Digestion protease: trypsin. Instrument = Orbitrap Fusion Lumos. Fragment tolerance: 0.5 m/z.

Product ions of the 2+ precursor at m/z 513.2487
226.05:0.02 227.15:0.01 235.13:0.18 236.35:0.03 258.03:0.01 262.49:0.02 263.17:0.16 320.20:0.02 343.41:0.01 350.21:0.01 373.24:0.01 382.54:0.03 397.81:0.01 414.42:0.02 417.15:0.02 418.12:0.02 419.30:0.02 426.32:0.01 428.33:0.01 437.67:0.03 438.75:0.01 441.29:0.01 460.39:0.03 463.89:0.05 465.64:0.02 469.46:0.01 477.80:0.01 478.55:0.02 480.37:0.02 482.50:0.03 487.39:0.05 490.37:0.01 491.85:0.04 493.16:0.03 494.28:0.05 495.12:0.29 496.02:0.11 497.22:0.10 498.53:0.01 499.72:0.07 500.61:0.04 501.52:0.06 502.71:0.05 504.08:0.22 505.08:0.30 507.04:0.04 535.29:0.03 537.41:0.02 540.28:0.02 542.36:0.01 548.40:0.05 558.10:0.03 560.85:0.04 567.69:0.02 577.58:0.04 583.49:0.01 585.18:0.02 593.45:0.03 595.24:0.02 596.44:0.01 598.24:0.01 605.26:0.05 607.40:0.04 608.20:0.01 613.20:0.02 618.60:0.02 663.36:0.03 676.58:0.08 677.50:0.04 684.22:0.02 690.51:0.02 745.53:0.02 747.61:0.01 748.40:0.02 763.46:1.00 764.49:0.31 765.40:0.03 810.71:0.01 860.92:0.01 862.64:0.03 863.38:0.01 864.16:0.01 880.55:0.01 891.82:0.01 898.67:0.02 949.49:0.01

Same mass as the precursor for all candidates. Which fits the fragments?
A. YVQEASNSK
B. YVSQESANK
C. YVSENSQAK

Option: B; peptide: YVSQESANK. Totals of matched b and y ions: 4 for A, 11 for B and 7 for C.

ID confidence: 0.99
Peak annotations:
763.46,y7
764.49,y7 iso1
504.08,prec-H2O++
235.13,a2
263.17,b2
676.58,y6 or b6-H2O
548.40,y5
607.40,b5
460.39,b4-H2O
765.40,b7
419.30,y4
608.20,b5 iso1